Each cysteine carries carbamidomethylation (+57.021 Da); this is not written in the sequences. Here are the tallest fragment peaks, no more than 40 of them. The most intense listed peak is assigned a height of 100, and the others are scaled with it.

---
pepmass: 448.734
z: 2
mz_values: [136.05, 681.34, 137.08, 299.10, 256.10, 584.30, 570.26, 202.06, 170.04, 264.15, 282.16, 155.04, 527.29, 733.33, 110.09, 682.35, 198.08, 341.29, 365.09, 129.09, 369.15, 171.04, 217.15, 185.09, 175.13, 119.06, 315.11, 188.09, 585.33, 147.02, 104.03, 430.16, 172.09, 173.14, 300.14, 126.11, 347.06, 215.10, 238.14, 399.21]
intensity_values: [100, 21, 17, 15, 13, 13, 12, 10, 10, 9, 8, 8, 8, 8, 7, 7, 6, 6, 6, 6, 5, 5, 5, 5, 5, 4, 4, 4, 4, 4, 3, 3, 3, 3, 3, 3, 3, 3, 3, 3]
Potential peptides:
1) YYSNLTK[Label:13C(6)15N(2)], near certain
Intensity explained: 17%
Protein: Eukaryotic elongation factor 2 kinase (EEF2K, O00418)
Location: 59-65
Observed mass: 895.453 Da
Peaks accounted for: 155.04 is y_1; 238.14 is y_2-H2O; 256.10 is y_2; 299.10 is a_2; 369.15 is y_3; 570.26 is y_5; 733.33 is y_6

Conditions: Organism: Homo sapiens. The spectra were recorded on Orbitrap Fusion. Fragment m/z values are accurate only to about 0.5.